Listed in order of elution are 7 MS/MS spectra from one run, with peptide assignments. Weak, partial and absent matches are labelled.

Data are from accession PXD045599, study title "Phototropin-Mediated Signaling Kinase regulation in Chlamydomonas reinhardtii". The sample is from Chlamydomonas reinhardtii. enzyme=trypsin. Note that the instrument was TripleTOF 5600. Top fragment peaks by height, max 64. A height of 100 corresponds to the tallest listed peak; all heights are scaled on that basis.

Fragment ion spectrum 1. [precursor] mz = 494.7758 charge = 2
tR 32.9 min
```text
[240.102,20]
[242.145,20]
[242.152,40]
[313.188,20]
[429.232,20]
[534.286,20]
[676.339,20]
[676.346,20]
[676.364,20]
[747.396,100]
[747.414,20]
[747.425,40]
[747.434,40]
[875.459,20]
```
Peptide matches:
1. LAGATDTARI (65%)
Precursor neutral mass: 987.537 Da
Peak identities:
```text
[240.102,20] "?"
[242.145,20] "?"
[242.152,40] "b3+"
[313.188,20] "b4+"
[429.232,20] "b9++"
[534.286,20] "?"
[676.339,20] "?"
[676.346,20] "?"
[676.364,20] "y6+"
[747.396,100] "y7+"
[747.414,20] "?"
[747.425,40] "?"
[747.434,40] "?"
[875.459,20] "y9+"
```

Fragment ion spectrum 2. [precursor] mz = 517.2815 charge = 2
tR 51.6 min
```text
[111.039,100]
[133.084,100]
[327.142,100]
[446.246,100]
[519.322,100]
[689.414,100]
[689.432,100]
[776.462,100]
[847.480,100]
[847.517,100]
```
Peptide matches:
1. ADASGLATSLK (90%)
Calculated mass: 1032.5451 Da
Share of listed intensity explained: 40%
Precursor neutral mass: 1032.548 Da
Termini: one end was not made by the enzyme
Peak identities:
```text
[111.039,100] "?"
[133.084,100] "?"
[327.142,100] "?"
[446.246,100] "?"
[519.322,100] "y5+"
[689.414,100] "y7+"
[689.432,100] "?"
[776.462,100] "y8+"
[847.480,100] "y9+"
[847.517,100] "?"
```

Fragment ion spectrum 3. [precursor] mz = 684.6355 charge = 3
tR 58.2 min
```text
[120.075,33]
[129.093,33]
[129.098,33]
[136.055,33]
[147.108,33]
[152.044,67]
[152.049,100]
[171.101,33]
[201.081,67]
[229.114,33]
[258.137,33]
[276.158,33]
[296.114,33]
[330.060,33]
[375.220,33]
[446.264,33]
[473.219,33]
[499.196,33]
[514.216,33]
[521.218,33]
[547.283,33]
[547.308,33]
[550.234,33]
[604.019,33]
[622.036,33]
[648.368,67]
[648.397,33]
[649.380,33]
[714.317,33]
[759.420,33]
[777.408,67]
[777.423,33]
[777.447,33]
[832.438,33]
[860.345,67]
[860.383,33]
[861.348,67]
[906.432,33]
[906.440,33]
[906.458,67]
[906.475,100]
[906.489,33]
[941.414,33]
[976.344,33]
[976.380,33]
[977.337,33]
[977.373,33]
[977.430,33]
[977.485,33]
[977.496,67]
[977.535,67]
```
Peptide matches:
1. FTNS[Phospho]STEEVAEETTAVEK (35%)
2. FTNSS[Phospho]TEEVAEETTAVEK (30%)
3. FT[Phospho]NSSTEEVAEETTAVEK (20%)
4. FTNSST[Phospho]EEVAEETTAVEK (10%)
Positional isomers that this scan does not fully resolve.
Precursor neutral mass: 2050.885 Da
Peak identities (first sequence):
```text
[120.075,33] "?"
[129.093,33] "?"
[129.098,33] "?"
[136.055,33] "?"
[147.108,33] "?"
[152.044,67] "?"
[152.049,100] "?"
[171.101,33] "?"
[201.081,67] "?"
[229.114,33] "?"
[258.137,33] "?"
[276.158,33] "y2+"
[296.114,33] "?"
[330.060,33] "?"
[375.220,33] "y3+"
[446.264,33] "y4+"
[473.219,33] "?"
[499.196,33] "?"
[514.216,33] "?"
[521.218,33] "?"
[547.283,33] "?"
[547.308,33] "y5+"
[550.234,33] "?"
[604.019,33] "?"
[622.036,33] "?"
[648.368,67] "y6+"
[648.397,33] "?"
[649.380,33] "?"
[714.317,33] "?"
[759.420,33] "?"
[777.408,67] "y7+"
[777.423,33] "?"
[777.447,33] "?"
[832.438,33] "?"
[860.345,67] "?"
[860.383,33] "?"
[861.348,67] "?"
[906.432,33] "?"
[906.440,33] "y8+"
[906.458,67] "?"
[906.475,100] "?"
[906.489,33] "?"
[941.414,33] "?"
[976.344,33] "b8+"
[976.380,33] "?"
[977.337,33] "?"
[977.373,33] "?"
[977.430,33] "b9-H3PO4+"
[977.485,33] "y9+"
[977.496,67] "?"
[977.535,67] "?"
```

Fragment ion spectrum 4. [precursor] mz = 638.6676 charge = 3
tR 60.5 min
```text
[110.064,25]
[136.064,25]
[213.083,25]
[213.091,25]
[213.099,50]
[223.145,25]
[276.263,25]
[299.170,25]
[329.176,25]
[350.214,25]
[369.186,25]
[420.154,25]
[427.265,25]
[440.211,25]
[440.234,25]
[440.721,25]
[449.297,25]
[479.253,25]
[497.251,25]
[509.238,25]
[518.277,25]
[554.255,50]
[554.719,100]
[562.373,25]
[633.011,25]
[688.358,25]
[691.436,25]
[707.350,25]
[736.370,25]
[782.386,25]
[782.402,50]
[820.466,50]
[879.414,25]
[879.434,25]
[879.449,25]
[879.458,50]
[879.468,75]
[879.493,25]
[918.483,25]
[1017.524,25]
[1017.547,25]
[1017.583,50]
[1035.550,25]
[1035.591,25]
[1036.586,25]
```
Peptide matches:
1. VLVHIEEQSPDIGQGVHG (90%)
Calculated mass: 1912.9643 Da
Share of listed intensity explained: 25%
Precursor neutral mass: 1912.981 Da
Termini: one end was not made by the enzyme
Peak identities:
```text
[110.064,25] "?"
[136.064,25] "?"
[213.083,25] "?"
[213.091,25] "?"
[213.099,50] "y2+"
[223.145,25] "?"
[276.263,25] "?"
[299.170,25] "int. IGQ"
[329.176,25] "?"
[350.214,25] "?"
[369.186,25] "y4+"
[420.154,25] "?"
[427.265,25] "?"
[440.211,25] "?"
[440.234,25] "?"
[440.721,25] "?"
[449.297,25] "?"
[479.253,25] "?"
[497.251,25] "y5+"
[509.238,25] "int. HIEE"
[518.277,25] "b9++"
[554.255,50] "?"
[554.719,100] "?"
[562.373,25] "b5+"
[633.011,25] "?"
[688.358,25] "?"
[691.436,25] "?"
[707.350,25] "?"
[736.370,25] "?"
[782.386,25] "y8+"
[782.402,50] "?"
[820.466,50] "b7+"
[879.414,25] "?"
[879.434,25] "y9+"
[879.449,25] "?"
[879.458,50] "?"
[879.468,75] "?"
[879.493,25] "?"
[918.483,25] "?"
[1017.524,25] "?"
[1017.547,25] "b9-H2O+"
[1017.583,50] "?"
[1035.550,25] "b9+"
[1035.591,25] "?"
[1036.586,25] "?"
```

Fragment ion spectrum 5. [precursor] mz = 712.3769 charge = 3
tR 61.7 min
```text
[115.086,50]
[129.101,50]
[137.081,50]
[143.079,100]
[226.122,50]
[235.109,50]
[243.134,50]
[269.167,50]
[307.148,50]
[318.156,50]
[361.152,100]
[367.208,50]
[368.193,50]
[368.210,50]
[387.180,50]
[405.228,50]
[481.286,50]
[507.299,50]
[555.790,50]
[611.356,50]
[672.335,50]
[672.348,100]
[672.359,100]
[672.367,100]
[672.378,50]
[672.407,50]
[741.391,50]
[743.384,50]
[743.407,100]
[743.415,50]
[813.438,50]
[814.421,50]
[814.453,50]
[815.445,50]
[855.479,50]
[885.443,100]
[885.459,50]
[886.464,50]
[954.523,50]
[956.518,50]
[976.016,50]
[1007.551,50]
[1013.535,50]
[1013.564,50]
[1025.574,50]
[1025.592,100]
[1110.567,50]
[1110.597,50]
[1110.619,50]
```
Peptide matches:
1. AAAPVAM[Oxidation]AAIAAPGAAAAPAVEEK (90%)
Calculated mass: 2134.1092 Da
Share of listed intensity explained: 37%
Precursor neutral mass: 2134.109 Da
Termini: one end was not made by the enzyme
Peak identities:
```text
[115.086,50] "a2+"
[129.101,50] "y1-H2O+"
[137.081,50] "?"
[143.079,100] "b2+"
[226.122,50] "?"
[235.109,50] "?"
[243.134,50] "?"
[269.167,50] "?"
[307.148,50] "?"
[318.156,50] "?"
[361.152,100] "int. AM[Oxidation]AA"
[367.208,50] "?"
[368.193,50] "int. PGAAA"
[368.210,50] "?"
[387.180,50] "y3-H2O+"
[405.228,50] "?"
[481.286,50] "b6+"
[507.299,50] "?"
[555.790,50] "y12++"
[611.356,50] "?"
[672.335,50] "?"
[672.348,100] "?"
[672.359,100] "y6+"
[672.367,100] "?"
[672.378,50] "?"
[672.407,50] "?"
[741.391,50] "?"
[743.384,50] "y7+"
[743.407,100] "?"
[743.415,50] "?"
[813.438,50] "?"
[814.421,50] "y8+"
[814.453,50] "?"
[815.445,50] "?"
[855.479,50] "?"
[885.443,100] "?"
[885.459,50] "y9+"
[886.464,50] "y9+ isotope"
[954.523,50] "b11+"
[956.518,50] "y10+"
[976.016,50] "?"
[1007.551,50] "b12-H2O+"
[1013.535,50] "y11+"
[1013.564,50] "?"
[1025.574,50] "?"
[1025.592,100] "?"
[1110.567,50] "y12+"
[1110.597,50] "?"
[1110.619,50] "?"
```

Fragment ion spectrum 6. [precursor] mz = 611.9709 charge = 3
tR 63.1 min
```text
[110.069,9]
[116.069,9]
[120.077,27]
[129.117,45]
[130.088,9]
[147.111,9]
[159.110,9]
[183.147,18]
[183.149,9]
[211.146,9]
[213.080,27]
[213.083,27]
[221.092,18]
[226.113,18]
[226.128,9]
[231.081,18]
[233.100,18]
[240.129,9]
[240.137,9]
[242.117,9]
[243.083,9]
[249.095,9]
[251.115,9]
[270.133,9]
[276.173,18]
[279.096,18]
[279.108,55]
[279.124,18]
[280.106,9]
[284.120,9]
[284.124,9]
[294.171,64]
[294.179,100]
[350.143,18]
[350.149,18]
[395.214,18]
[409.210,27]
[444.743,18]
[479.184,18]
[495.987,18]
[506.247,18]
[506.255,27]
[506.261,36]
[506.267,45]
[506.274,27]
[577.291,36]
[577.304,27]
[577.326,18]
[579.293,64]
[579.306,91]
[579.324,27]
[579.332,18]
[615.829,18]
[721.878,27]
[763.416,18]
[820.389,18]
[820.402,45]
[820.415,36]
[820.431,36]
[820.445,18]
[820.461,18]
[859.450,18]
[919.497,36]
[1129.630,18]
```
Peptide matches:
1. AS[Phospho]HAEKPLVGSVAPDFK selected as M+1 (99%)
Calculated mass: 1831.8870 Da
Share of listed intensity explained: 22%
Precursor neutral mass: 1832.891 Da (M+1 peak)
Peak identities:
```text
[110.069,9] "H immonium"
[116.069,9] "?"
[120.077,27] "?"
[129.117,45] "?"
[130.088,9] "y1-NH3+"
[147.111,9] "y1+"
[159.110,9] "?"
[183.147,18] "?"
[183.149,9] "?"
[211.146,9] "?"
[213.080,27] "?"
[213.083,27] "?"
[221.092,18] "?"
[226.113,18] "?"
[226.128,9] "?"
[231.081,18] "?"
[233.100,18] "?"
[240.129,9] "?"
[240.137,9] "?"
[242.117,9] "?"
[243.083,9] "?"
[249.095,9] "?"
[251.115,9] "?"
[270.133,9] "?"
[276.173,18] "y2-H2O+"
[279.096,18] "?"
[279.108,55] "?"
[279.124,18] "?"
[280.106,9] "?"
[284.120,9] "?"
[284.124,9] "int. APD"
[294.171,64] "?"
[294.179,100] "y2+"
[350.143,18] "?"
[350.149,18] "?"
[395.214,18] "?"
[409.210,27] "y3+"
[444.743,18] "?"
[479.184,18] "?"
[495.987,18] "?"
[506.247,18] "?"
[506.255,27] "?"
[506.261,36] "y4+"
[506.267,45] "?"
[506.274,27] "?"
[577.291,36] "?"
[577.304,27] "y5+"
[577.326,18] "?"
[579.293,64] "?"
[579.306,91] "?"
[579.324,27] "?"
[579.332,18] "?"
[615.829,18] "?"
[721.878,27] "?"
[763.416,18] "?"
[820.389,18] "?"
[820.402,45] "?"
[820.415,36] "y8+"
[820.431,36] "?"
[820.445,18] "?"
[820.461,18] "?"
[859.450,18] "?"
[919.497,36] "y9+"
[1129.630,18] "y11+"
```

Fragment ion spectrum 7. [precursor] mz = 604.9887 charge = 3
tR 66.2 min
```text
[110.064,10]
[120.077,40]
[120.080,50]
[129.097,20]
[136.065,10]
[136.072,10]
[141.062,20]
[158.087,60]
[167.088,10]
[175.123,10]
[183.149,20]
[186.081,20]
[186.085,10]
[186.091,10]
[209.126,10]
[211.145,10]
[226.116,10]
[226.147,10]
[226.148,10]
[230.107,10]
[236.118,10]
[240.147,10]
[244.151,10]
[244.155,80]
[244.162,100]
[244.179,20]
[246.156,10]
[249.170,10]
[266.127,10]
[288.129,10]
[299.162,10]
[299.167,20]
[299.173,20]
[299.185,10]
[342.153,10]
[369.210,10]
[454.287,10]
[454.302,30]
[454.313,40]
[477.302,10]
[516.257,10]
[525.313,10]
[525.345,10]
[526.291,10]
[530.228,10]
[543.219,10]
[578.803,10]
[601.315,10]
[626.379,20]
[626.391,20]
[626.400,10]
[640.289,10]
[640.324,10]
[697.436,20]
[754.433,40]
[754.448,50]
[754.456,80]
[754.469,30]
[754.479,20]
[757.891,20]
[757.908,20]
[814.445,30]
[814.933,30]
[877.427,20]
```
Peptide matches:
1. NALAGHFNSFGATAPIPK (90%)
Calculated mass: 1811.9319 Da
Share of listed intensity explained: 29%
Precursor neutral mass: 1811.944 Da
Termini: one end was not made by the enzyme
Peak identities:
```text
[110.064,10] "?"
[120.077,40] "?"
[120.080,50] "F immonium"
[129.097,20] "?"
[136.065,10] "?"
[136.072,10] "?"
[141.062,20] "?"
[158.087,60] "?"
[167.088,10] "?"
[175.123,10] "?"
[183.149,20] "?"
[186.081,20] "?"
[186.085,10] "b2+"
[186.091,10] "?"
[209.126,10] "?"
[211.145,10] "?"
[226.116,10] "?"
[226.147,10] "?"
[226.148,10] "?"
[230.107,10] "?"
[236.118,10] "?"
[240.147,10] "?"
[244.151,10] "?"
[244.155,80] "?"
[244.162,100] "y2+"
[244.179,20] "?"
[246.156,10] "?"
[249.170,10] "?"
[266.127,10] "int. AGH"
[288.129,10] "?"
[299.162,10] "?"
[299.167,20] "?"
[299.173,20] "b3+"
[299.185,10] "?"
[342.153,10] "?"
[369.210,10] "y8-NH3++"
[454.287,10] "?"
[454.302,30] "y4+"
[454.313,40] "?"
[477.302,10] "?"
[516.257,10] "?"
[525.313,10] "?"
[525.345,10] "y5+"
[526.291,10] "?"
[530.228,10] "?"
[543.219,10] "?"
[578.803,10] "?"
[601.315,10] "?"
[626.379,20] "?"
[626.391,20] "y6+"
[626.400,10] "?"
[640.289,10] "?"
[640.324,10] "?"
[697.436,20] "y7+"
[754.433,40] "?"
[754.448,50] "y8+"
[754.456,80] "?"
[754.469,30] "?"
[754.479,20] "?"
[757.891,20] "y15++"
[757.908,20] "?"
[814.445,30] "y16++"
[814.933,30] "?"
[877.427,20] "?"
```